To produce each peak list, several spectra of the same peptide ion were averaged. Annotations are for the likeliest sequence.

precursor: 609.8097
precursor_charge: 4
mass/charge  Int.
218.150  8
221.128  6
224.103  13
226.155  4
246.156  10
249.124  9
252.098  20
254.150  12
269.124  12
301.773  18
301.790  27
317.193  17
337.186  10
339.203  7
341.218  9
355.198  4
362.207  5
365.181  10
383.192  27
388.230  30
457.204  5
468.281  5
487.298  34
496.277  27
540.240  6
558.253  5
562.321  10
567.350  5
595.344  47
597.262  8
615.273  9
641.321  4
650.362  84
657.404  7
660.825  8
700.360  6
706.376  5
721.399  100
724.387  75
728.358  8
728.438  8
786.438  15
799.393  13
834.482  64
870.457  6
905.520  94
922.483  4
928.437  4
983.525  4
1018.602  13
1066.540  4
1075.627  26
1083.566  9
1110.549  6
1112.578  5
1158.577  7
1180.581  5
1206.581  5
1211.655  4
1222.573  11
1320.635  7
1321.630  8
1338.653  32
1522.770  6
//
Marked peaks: 721.399 -> y(7), 905.520 -> y(9), 650.362 -> y(6), 724.387 -> b(7), 834.482 -> y(8), 595.344 -> b(6), 487.298 -> y(5), 388.230 -> y(4), 383.192 -> b(4), 496.277 -> b(5), 1075.627 -> y(11), 317.193 -> y(3), 799.393 -> y(16)-H2O(2+), 1018.602 -> y(10), 254.150 -> b(3), 365.181 -> b(4)-H2O, 246.156 -> y(2), 1321.630 -> b(14)-H3PO4 M+1, 1320.635 -> b(14)-H3PO4, 567.350 -> a(6), 1180.581 -> b(12), 468.281 -> a(5), 457.204 -> int. PTSGN, 706.376 -> b(7)-H2O, 226.155 -> a(3), 1066.540 -> b(11), 355.198 -> a(4), 922.483 -> b(9)
Match: PGVELVEPTSGNT(+79.97)GIALAYVAAAR
Estimated confidence: more likely than not, 75%
Other candidates: PGVELVEPTS(+79.97)GNTGIALAYVAAAR (less likely, 20%)

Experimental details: Source species: Escherichia coli. Fragmentation by HCD.